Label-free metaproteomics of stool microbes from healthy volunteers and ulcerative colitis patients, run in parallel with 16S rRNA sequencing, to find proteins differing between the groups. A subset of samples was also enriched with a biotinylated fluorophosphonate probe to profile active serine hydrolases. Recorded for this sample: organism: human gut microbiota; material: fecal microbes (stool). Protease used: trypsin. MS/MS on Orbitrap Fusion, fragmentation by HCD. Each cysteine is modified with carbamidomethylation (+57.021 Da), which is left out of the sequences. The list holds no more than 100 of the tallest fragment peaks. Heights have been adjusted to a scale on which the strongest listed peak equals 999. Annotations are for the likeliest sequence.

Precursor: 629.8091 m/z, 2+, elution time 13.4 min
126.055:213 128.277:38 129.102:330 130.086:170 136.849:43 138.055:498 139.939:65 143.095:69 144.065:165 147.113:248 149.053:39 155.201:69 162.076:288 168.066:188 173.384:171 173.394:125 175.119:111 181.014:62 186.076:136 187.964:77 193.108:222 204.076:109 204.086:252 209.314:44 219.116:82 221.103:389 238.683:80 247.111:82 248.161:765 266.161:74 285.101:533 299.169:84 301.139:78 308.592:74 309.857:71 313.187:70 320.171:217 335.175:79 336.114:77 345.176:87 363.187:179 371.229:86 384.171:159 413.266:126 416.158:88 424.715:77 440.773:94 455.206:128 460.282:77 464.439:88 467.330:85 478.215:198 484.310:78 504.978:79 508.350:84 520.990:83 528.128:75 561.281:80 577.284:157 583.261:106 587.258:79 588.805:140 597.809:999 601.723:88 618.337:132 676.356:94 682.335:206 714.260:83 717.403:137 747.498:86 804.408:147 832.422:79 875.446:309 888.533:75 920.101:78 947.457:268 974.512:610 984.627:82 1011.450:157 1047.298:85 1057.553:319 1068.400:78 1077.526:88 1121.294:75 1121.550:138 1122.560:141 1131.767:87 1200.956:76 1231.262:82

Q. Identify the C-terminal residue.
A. K, lysine.

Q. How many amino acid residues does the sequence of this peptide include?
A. 11 residues in total.

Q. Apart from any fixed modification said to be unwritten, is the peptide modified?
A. Yes. The peptide carries the following: oxidation on M2.

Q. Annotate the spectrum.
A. y1-H2O at 129.102, y1-NH3 at 130.086, y1 at 147.113, b2-CH4SO at 221.103, y2 at 248.161, b2 at 285.101, int VAQ at 299.169, b3-CH4SO at 320.171, y3-H2O at 345.176, y3 at 363.187, b3 at 384.171, b4 at 455.206, y4 at 478.215, y10^2+ at 561.281, y5 at 577.284, b5 at 583.261, precursor-CH4SO^2+ at 597.809, b6-CH4SO at 618.337, y6 at 676.356, b6 at 682.335, b7-CH4SO at 717.403, y7 at 804.408, y8 at 875.446, b9-CH4SO at 947.457, y9 at 974.512, b9 at 1011.450, y10-CH4SO at 1057.553, y10 at 1121.550, y10 M+1 at 1122.560

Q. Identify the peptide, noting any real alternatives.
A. HM[Oxidation]VAQVVDDTK
Confidence in the match: 0.99
Lower-ranked matches: none

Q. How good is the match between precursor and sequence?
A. theoretical_mz=629.8084; error=+1.0 ppm.

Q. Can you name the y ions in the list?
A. y1, y2, y3, y4, y5, y6, y7, y8, y9 and y10.

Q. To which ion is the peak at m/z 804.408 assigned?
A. That peak, m/z 804.408, is y7: the last 7 residues (QVVDDTK), charge 1+.